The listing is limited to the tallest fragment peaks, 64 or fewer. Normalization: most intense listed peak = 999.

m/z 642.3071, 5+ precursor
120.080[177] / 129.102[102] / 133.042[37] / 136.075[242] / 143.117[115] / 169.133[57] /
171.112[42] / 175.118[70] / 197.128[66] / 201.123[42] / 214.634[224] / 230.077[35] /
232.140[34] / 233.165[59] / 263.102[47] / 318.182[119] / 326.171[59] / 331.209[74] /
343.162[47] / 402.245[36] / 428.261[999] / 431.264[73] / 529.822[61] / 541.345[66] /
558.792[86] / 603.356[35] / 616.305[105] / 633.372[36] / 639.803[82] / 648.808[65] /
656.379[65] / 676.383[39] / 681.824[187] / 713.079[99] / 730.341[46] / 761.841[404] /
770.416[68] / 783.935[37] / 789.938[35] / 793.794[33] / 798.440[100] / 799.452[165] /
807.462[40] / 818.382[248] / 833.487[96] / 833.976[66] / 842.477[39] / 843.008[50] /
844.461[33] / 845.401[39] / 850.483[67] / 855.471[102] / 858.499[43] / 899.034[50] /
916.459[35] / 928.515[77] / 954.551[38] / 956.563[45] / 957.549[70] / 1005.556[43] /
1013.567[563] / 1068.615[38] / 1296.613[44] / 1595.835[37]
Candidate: QITKEDFATFDYILC(cam)MDESNLRDLNR 0.90
Modifications: carbamidomethylation on C15; Elemental formula: C138H215N37O47S2; Theoretical neutral mass: 3206.5012 Da; Precursor error: -0.7 ppm; Bond coverage: 9 of 25; Residues whose order the peaks leave open: Q1-D11, E18-D23, L24-N25
Identified fragments: 761.84 = y12++, 818.38 = y13++, 136.08 = imm. Y, 681.82 = y11++, 120.08 = imm. F, 616.31 = y10++, 558.79 = y9++, 639.80 = b11-H2O++, 175.12 = y1+, 648.81 = b11++, 326.17 = b3-NH3+, 343.16 = internal-DLN, 730.34 = b12++, 1296.61 = b11+, 845.40 = b7-NH3+, 133.04 = imm. C(cam), 402.25 = y3+
Another precursor seems to contribute: GLFIIDDKGILRQITLNDLPVGR (4+, m/z 642.37): 171.11 = b2+, 232.14 = y2+, 318.18 = b3+, 331.21 = y3+, 428.26 = y4+, 431.26 = b4+, 541.35 = y5+, 770.42 = y7+

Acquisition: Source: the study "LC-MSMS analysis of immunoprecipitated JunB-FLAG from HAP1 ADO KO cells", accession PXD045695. Biological source: Homo sapiens. Proteolytic enzyme: trypsin. MS/MS on Orbitrap Eclipse, fragmentation by HCD.